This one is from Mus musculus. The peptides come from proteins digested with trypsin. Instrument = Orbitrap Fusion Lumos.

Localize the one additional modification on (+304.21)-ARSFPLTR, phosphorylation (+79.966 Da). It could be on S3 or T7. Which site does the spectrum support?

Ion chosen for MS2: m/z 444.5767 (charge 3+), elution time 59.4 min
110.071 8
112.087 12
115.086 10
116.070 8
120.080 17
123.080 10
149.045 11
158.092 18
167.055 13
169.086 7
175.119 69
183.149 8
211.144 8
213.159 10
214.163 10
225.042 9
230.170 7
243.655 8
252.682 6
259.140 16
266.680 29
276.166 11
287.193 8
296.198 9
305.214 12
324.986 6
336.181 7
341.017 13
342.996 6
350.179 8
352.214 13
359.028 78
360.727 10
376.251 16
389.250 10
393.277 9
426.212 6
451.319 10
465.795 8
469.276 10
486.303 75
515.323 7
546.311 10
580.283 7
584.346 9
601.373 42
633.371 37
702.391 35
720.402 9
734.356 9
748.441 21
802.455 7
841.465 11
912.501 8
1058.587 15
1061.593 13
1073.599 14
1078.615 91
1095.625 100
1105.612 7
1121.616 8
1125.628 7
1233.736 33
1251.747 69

A modification at S3 accounts for y2+ at 276.166, y4+ at 486.303 and y5+ at 633.371, whereas one at T7 does not. With the modification at S3, the peptide reads (+304.21)-ARS(+79.97)FPLTR.

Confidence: high
Assigned peaks:
112.087 → R-NH3 immonium
120.080 → F immonium
158.092 → y1-NH3+
175.119 → y1+
243.655 → y4++
259.140 → y2-NH3+
266.680 → b2++
276.166 → y2+
305.214 → cleaved tag
350.179 → b3++
376.251 → b1+
389.250 → y3+
469.276 → y4-NH3+
486.303 → y4+
515.323 → b2-NH3+
601.373 → b3-H3PO4+
633.371 → y5+
702.391 → y6-H3PO4+
748.441 → b4-H3PO4+